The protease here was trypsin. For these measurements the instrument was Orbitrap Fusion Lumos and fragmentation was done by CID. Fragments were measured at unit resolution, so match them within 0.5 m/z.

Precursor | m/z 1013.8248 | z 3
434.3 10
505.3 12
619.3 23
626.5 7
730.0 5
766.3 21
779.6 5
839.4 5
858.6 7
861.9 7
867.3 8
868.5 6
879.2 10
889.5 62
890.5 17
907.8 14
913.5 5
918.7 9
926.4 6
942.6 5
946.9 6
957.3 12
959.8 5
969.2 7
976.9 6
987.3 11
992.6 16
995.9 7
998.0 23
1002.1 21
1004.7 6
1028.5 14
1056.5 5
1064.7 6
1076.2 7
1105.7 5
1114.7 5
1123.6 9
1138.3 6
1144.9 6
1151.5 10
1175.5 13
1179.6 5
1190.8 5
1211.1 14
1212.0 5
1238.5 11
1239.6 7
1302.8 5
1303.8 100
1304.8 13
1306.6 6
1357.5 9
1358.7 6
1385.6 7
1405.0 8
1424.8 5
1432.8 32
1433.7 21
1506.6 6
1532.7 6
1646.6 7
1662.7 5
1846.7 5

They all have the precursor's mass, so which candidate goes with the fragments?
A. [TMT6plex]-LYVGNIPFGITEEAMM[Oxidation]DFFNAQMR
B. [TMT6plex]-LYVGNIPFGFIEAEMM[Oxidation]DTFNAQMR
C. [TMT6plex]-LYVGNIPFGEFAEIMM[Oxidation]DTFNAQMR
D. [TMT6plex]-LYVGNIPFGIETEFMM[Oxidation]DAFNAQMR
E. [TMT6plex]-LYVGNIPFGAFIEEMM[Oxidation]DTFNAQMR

Pick A, [TMT6plex]-LYVGNIPFGITEEAMM[Oxidation]DFFNAQMR. Per candidate, the matched b and y ions number 16 for A, 8 for B, 8 for C, 12 for D and 8 for E.

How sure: 85%
Competing matches: [TMT6plex]-LYVGNIPFGITEEAM[Oxidation]MDFFNAQMR [10%]
Peak identities for the first candidate:
b10 or b21++ 1303.8
b6 889.5
b23++ 1432.8
b16-H2O++ or b16-NH3++ 998.0
y5 619.3
y6 766.3
b6 isotope 890.5
y8 1028.5
b19++ 1211.1
y9 1175.5
y4 505.3
y3 434.3
y19-H2O++ 1123.6
b14++ 867.3
b11 1405.0
y18++ 1076.2
b14-H2O++ 858.6
y10 1306.6
y12 1506.6
b9 1190.8
y7 913.5
a8 1105.7